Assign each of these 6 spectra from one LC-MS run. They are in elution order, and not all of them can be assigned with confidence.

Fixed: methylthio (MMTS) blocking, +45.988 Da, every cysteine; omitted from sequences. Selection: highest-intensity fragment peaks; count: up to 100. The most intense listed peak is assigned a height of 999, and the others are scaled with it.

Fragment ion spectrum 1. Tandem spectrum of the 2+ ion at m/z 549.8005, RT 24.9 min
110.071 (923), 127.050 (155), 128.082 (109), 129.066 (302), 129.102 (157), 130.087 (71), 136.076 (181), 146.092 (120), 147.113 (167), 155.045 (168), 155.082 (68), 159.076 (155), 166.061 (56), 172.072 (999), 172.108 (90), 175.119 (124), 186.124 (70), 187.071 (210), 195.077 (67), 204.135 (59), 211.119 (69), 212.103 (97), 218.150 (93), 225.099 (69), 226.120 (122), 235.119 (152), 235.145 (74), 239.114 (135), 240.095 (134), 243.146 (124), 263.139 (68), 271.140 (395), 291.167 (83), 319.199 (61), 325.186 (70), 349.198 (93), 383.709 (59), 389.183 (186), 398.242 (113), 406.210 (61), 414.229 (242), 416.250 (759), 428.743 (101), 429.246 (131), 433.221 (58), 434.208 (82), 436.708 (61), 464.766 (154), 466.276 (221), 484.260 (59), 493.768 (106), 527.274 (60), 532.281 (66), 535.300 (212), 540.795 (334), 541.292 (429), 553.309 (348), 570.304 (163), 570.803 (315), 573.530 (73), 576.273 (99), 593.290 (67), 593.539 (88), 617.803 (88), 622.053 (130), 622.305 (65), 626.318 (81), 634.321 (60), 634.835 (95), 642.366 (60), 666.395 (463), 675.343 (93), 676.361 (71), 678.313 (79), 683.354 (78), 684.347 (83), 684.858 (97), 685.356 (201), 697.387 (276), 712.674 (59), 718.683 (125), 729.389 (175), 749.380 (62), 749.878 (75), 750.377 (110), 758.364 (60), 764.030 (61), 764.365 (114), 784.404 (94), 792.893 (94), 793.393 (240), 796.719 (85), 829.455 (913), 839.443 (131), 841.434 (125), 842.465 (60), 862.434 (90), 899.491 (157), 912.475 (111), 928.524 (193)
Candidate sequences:
#1 QAGLSTHLSGK (prob. 0.99)
Monoisotopic mass: 1097.5829 Da; Bonds covered: 7 of 10; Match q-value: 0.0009; Source protein: Transforming growth factor-beta-induced protein ig-h3 (Tgfbi, D4A8G5); Position in protein: 397-407
Fragment ions: 110.071 Imm-H | 541.292 parent-NH3^2+ | 540.795 parent-H2O^2+ | 729.389 y7 | 147.113 y1 | 899.491 y9 | 129.102 y1-H2O | 239.114 b3-H2O | 240.095 b3-NH3 | 172.108 a2 | 291.167 y3 | 678.313 b7-NH3 | 130.087 y1-NH3 | 186.124 y2-H2O | 642.366 y6 | 842.465 y8 | 204.135 y2

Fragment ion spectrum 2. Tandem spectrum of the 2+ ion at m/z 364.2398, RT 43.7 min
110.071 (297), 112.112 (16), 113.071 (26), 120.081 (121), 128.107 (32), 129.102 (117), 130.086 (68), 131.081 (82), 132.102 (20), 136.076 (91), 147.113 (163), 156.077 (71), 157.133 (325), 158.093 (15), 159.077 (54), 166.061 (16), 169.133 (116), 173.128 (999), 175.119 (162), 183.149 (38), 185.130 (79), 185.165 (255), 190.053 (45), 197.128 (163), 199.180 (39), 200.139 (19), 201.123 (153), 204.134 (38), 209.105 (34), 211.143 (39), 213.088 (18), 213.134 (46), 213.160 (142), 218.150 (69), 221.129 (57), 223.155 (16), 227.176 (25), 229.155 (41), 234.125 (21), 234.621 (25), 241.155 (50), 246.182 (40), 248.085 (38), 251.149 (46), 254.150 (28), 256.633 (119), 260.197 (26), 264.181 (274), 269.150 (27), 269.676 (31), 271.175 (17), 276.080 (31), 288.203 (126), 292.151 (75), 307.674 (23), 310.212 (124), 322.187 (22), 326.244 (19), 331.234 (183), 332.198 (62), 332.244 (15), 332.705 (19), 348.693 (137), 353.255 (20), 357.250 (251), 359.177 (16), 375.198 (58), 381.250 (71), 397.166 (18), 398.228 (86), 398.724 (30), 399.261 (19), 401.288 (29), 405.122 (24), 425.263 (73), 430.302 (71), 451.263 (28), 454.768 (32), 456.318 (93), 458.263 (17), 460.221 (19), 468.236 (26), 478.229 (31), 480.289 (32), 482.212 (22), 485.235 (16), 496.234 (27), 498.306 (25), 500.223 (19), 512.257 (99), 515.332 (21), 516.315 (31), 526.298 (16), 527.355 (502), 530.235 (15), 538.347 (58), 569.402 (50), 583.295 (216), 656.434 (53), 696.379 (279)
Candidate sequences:
#1 ASIVPLK (prob. 0.90)
#2 SIPVLAK (prob. 0.05)
Another sequence also explains some of the peaks.
Monoisotopic mass: 726.4640 Da; Bonds covered: 6 of 6; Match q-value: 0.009
Fragment ions (top candidate): 357.250 y3 | 147.113 y1 | 129.102 y1-H2O | 456.318 y4 | 131.081 a2 | 130.086 y1-NH3 | 159.077 b2 | 656.434 y6 | 569.402 y5 | 254.150 b3-H2O | 260.197 y2
Further peaks fit a co-eluting peptide: ALIVLAHAER/3 at m/z 364.89, with 175.119 y1 | 185.130 b2 | 375.198 y3 | 512.257 y4 | 583.295 y5 | 696.379 y6

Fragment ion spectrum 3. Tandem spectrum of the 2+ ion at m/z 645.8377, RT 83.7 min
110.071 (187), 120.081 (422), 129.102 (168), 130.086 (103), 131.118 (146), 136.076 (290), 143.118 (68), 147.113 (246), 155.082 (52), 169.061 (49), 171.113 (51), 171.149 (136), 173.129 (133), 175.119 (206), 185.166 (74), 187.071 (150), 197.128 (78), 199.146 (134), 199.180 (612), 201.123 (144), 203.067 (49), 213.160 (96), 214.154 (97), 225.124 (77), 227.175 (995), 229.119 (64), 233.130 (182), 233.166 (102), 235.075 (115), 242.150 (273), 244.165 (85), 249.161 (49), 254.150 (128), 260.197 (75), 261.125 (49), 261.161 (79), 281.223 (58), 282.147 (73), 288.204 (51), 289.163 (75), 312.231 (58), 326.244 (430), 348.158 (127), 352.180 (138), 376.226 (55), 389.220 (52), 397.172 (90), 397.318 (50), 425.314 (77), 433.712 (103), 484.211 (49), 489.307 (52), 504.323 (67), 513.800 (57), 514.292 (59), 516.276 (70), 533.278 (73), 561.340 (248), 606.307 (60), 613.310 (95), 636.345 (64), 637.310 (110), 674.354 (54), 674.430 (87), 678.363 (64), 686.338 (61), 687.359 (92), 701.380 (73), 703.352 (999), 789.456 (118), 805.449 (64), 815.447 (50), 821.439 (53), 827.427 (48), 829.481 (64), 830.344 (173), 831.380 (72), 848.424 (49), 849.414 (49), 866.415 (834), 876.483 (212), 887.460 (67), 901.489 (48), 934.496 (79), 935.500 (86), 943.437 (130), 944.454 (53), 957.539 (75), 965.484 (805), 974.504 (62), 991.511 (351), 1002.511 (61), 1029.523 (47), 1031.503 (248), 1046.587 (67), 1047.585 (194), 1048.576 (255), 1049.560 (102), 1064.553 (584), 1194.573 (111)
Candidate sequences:
#1 EGIDSDIGPFIK (prob. 0.99)
Monoisotopic mass: 1289.6503 Da; Bonds covered: 9 of 11; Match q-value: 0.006; Source protein: Tyrosine-protein kinase (Jak1, A6JRN2); Position in protein: 724-735
Fragment ions: 120.081 Imm-F | 991.511 y9 | 561.340 y5 | 147.113 y1 | 876.483 y8 | 129.102 y1-H2O | 187.071 b2 | 789.456 y7 | 130.086 y1-NH3 | 397.172 b4-H2O | 674.430 y6 | 260.197 y2 | 282.147 b3-H2O | 504.323 y4 | 169.061 b2-H2O

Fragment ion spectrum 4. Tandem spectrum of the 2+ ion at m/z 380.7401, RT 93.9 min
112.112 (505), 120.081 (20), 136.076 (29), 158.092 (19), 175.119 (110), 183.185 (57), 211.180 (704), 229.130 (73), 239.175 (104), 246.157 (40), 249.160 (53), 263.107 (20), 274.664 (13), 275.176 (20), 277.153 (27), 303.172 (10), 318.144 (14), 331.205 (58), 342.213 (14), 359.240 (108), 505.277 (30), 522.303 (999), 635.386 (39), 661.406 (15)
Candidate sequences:
#1 VSSKIAR (prob. 0.85)
Monoisotopic mass: 759.4603 Da; Bonds covered: 4 of 6; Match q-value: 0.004; Source protein: Origin recognition complex subunit 3 (Orc3, A0A0G2K0G7); Position in protein: 2-8
Fragment ions: 175.119 y1 | 359.240 y3 | 229.130 y2-NH3 | 331.205 y6^2+ | 249.160 b5-H2O^2+ | 246.157 y2 | 158.092 y1-NH3 | 661.406 y6 | 342.213 y3-NH3

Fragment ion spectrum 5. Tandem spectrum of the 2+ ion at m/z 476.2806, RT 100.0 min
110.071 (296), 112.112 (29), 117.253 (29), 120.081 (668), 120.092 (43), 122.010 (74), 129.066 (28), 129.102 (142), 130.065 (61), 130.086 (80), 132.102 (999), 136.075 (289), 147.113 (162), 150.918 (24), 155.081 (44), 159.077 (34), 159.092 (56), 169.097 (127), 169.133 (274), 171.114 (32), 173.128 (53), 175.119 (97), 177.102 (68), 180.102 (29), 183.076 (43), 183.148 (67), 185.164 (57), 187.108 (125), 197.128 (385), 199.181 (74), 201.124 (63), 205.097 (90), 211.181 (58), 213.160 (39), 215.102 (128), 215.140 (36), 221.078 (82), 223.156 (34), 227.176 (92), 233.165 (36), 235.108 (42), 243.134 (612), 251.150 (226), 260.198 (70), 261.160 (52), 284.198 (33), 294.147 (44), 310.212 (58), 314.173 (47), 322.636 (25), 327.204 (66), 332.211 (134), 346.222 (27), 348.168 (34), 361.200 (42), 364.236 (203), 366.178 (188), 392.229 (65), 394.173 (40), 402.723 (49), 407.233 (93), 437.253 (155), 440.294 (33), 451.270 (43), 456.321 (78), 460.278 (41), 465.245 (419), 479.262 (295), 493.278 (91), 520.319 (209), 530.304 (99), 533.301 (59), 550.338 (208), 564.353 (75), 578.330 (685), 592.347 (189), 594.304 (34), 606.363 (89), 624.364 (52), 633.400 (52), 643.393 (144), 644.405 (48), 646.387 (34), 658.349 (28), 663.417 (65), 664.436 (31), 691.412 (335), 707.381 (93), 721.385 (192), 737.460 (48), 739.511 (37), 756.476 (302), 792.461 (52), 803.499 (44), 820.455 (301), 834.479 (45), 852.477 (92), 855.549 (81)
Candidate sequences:
#1 HIDVLINK (prob. 0.60)
Fragment ions: 578.330 b5 | 465.245 b4 | 691.412 b6 | 110.071 Imm-H | 251.150 b2 | 550.338 a5 | 366.178 b3 | 147.113 y1 | 437.253 a4 | 129.102 y1-H2O | 130.086 y1-NH3 | 663.417 a6 | 261.160 y2 | 223.156 a2 | 348.168 b3-H2O

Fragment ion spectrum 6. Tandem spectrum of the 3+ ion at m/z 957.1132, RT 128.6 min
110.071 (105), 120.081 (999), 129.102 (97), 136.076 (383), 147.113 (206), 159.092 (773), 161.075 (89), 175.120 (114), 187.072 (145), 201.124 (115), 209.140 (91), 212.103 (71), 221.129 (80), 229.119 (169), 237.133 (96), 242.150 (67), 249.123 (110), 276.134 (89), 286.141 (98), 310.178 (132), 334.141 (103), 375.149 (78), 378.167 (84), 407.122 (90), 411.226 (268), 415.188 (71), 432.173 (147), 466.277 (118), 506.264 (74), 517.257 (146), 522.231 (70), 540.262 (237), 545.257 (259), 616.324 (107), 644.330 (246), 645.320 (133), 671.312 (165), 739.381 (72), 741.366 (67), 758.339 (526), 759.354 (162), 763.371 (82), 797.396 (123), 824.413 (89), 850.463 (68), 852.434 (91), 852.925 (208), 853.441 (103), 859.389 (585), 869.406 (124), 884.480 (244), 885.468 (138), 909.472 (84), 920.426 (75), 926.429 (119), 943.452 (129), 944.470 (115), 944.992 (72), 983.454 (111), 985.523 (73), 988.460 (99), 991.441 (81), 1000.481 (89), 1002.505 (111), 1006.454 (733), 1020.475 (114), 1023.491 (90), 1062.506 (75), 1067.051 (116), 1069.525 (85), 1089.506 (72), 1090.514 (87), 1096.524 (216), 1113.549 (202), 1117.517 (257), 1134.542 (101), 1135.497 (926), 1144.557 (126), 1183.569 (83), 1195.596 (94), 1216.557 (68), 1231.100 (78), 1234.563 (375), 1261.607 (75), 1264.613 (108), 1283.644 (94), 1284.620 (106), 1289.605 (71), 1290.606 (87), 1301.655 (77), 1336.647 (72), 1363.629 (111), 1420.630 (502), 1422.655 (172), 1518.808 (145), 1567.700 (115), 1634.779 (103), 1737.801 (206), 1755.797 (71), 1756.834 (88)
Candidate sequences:
#1 GMWGLVNNAGISTFGEVEFTSMETYK at M+1 (prob. 0.90)
Monoisotopic mass: 2867.3146 Da; Bonds covered: 20 of 25
Fragment ions: 120.081 Imm-F | 1135.497 y9 | 159.092 Imm-W | 1006.454 y8 | 859.389 y7 | 758.339 y6 | 1420.630 y12 | 136.076 Imm-Y | 1234.563 y10 | 411.226 y3 | 545.257 b5 | 644.330 b6 | 540.262 y4 | 1096.524 b11-NH3 | 1737.801 y15-H2O | 147.113 y1 | 1113.549 b11 | 229.119 internal EV | 671.312 y5 | 432.173 b4 | 187.072 internal GE | 310.178 y2 | 943.452 b9 | 926.429 b9-NH3 | 201.124 internal IS | 1567.700 y13 | 983.454 b10-NH3 | 1363.629 y11 | 249.123 internal TF | 1284.620 b13-NH3 | 1634.779 b16 | 334.141 internal FGE | 988.460 y8-H2O | 286.141 internal GEV | 129.102 y1-H2O | 1283.644 b13-H2O | 1000.481 b10 | 161.075 a2 | 378.167 internal EFT | 1183.569 b12-NH3 | 221.129 internal TF-CO | 375.149 b3 | 1301.655 b13 | 1755.797 y15 | 1216.557 y10-H2O | 242.150 internal AGI

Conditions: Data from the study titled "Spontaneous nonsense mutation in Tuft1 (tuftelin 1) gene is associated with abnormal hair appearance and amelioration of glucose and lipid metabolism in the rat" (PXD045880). Organism of origin: Rattus norvegicus. Liver powder solubilised in 1% SDS, reduced with TCEP, alkylated with MMTS, SP4 cleanup, Lys-C/trypsin digestion, C18 desalting; 50 cm C18 nanoLC, 120 min gradient, Orbitrap Exploris 480 DDA with FAIMS (-40/-60 V). Sample conditions: strain: BXH6 recombinant inbred; material: liver; genotype: Tuft1 nonsense mutant. Proteins were cut into peptides with trypsin. Run on Orbitrap Exploris 480, fragmented with HCD.